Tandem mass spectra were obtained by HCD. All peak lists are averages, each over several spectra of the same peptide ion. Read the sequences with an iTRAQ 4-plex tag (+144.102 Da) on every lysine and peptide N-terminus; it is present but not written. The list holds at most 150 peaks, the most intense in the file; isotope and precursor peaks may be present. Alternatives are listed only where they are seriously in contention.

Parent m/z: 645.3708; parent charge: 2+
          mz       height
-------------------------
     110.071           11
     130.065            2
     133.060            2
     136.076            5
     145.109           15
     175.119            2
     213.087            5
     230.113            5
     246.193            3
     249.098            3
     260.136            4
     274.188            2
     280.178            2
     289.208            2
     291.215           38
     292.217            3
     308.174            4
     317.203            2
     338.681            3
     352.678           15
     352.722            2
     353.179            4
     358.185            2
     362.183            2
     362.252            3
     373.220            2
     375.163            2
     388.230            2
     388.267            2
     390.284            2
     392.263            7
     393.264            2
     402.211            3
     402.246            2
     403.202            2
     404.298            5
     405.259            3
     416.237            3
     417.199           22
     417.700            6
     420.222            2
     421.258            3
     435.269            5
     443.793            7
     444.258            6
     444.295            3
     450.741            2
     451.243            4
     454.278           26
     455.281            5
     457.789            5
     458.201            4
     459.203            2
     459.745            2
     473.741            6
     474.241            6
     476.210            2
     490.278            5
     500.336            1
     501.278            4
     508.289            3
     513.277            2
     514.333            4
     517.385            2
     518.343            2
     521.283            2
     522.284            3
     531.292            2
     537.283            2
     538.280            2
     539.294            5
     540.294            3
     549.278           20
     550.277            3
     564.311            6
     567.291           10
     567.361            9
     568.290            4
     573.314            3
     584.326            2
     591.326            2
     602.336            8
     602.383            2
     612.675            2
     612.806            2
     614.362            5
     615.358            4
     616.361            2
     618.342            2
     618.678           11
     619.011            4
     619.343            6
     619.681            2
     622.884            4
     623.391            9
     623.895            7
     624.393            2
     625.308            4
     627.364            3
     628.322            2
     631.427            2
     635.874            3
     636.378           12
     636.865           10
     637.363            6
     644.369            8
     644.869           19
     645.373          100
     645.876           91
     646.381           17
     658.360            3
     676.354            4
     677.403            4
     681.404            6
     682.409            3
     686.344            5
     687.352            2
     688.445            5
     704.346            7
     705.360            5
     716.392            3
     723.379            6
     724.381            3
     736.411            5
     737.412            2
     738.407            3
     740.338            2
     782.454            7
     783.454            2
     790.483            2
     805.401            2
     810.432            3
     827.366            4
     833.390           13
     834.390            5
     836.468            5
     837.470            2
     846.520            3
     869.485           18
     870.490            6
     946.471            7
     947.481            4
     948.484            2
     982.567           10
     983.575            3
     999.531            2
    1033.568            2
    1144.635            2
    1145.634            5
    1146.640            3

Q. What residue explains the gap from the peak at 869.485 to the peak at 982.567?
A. It works out to 113.082, which fits leucine or isoleucine (L/I) (residue mass 113.084).

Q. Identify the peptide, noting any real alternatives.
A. YISTNLYK
Assignment confidence: 99%

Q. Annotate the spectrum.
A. immonium Y (136.076), whole tag (145.109), y1-17 (274.188), a1 (280.178), y1 (291.215), y1 isotope (292.217), b1 (308.174), b2 (421.258), y2 (454.278), y2 isotope (455.281), b3-18 (490.278), b3 (508.289), y3 (567.361), b4-18 (591.326), precursor(2+) (645.373), precursor(2+) isotope (645.876), precursor(2+) 2nd isotope (646.381), y4 (681.404), y4 isotope (682.409), b5 (723.379), b5 isotope (724.381), y5 (782.454), y5 isotope (783.454), b6 (836.468), b6 isotope (837.470), y6 (869.485), y6 isotope (870.490), y7 (982.567), y7 isotope (983.575), b7 (999.531)

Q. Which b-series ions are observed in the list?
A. b1, b2, b3, b5, b6 and b7.

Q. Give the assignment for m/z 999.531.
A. The m/z 999.531 peak is b7, meaning the first 7 residues (YISTNLY), charge 1+.

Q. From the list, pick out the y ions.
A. y1, y2, y3, y4, y5, y6 and y7.